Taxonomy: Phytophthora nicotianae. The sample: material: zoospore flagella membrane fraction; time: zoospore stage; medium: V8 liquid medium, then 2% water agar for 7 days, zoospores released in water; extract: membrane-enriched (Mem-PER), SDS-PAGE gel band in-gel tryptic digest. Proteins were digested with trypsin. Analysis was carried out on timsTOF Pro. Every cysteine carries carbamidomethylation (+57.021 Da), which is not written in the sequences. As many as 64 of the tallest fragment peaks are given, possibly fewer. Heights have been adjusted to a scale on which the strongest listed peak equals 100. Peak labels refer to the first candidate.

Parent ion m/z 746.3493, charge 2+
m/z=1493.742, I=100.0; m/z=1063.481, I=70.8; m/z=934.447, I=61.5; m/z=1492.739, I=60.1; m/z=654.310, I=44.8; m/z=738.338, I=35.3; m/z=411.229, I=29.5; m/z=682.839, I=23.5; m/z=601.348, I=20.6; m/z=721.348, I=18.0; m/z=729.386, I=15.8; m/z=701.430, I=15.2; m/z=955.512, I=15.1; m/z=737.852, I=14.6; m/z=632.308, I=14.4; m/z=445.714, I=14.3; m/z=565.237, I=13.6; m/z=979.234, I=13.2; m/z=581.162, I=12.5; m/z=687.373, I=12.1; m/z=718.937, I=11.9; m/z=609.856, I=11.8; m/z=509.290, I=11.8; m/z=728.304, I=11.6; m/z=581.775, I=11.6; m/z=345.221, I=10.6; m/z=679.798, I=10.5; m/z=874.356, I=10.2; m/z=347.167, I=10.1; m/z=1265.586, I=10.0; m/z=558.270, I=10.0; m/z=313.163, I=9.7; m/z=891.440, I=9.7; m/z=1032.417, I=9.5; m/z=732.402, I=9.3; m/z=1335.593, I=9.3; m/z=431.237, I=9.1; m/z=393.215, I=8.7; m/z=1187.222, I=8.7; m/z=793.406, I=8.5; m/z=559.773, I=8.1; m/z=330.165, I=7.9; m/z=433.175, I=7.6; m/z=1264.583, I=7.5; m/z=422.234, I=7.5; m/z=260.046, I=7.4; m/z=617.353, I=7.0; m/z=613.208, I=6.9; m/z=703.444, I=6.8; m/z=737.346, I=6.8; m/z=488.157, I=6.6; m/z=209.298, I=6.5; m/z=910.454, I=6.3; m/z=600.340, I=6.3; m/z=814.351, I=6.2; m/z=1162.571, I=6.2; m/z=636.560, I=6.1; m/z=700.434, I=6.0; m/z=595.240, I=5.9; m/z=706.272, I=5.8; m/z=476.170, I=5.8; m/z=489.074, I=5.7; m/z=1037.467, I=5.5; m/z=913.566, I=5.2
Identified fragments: 345.221 is y3 +PTK | 600.340 is y6 +GPT | 687.373 is y7 +S | 934.447 is y9 +SC | 1063.481 is y10 +E | 1162.571 is y11 +V | 581.775 is y11 2+ | 632.308 is y12 2+ +T | 330.165 is b3 +EVT | 558.270 is b5 +VE | 411.229 is b4-H2O | 874.356 is b8-H2O | 737.346 is prec-H2O 2+ | 737.852 is prec-NH3 2+
Top hit: EVTVESCSGPTPTK
Certainty: highly likely, 90%
Alternatives: n/a
Elemental formula: C61H102N16O25S; Explained intensity: 28%; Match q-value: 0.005; Stretches of unproven order: E1-V2, S6-C7, G9-T11, P12-K14